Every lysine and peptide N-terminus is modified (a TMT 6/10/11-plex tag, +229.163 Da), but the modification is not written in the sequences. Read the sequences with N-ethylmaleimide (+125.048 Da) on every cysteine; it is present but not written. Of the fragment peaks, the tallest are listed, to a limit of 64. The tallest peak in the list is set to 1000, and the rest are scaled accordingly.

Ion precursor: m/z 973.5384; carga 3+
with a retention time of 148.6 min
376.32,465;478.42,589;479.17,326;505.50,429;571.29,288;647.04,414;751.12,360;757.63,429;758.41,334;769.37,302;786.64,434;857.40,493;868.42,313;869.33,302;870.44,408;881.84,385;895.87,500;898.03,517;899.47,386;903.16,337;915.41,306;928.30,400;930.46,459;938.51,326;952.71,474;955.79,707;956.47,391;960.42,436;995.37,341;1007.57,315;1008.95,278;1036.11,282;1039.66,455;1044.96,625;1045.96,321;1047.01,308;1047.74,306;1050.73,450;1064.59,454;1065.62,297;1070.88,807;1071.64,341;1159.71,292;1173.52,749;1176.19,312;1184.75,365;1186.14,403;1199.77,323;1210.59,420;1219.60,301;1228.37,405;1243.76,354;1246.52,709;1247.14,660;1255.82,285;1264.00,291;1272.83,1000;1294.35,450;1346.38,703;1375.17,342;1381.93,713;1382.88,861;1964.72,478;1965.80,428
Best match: LVQTTYECLMQAIDAVKPGVR
Posterior probability: 90%
Other possibilities: n/a
Mods: only the fixed ones; Formula: C124[13C]8H218N30[15N]2O37S2; Calculated mass: 2917.5811 Da; Precursor error: +4.2 ppm; Explained intensity: 21%; Bond coverage: 7 of 20; Order not shown by the fragments: L1-E7, C8-L9, Q11-A12, A15-K17, P18-R21
Fragment ions: [(505.50, "y12 3+"), (757.63, "y12 2+"), (769.37, "b10 2+"), (868.42, "b12 2+"), (928.30, "y14 2+"), (955.79, "y7"), (1008.95, "b15-H2O 2+"), (1064.59, "b7"), (1065.62, "b7 M+1"), (1070.88, "y8"), (1246.52, "b17 2+"), (1382.88, "y11")]

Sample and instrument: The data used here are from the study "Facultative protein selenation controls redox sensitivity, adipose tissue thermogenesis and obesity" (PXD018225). The specimen is from Mus musculus. The digesting enzyme was trypsin. The fragmentation method was CID, and the measurements were made on LTQ Orbitrap Velos. Expect fragment mass errors of up to 0.5 m/z.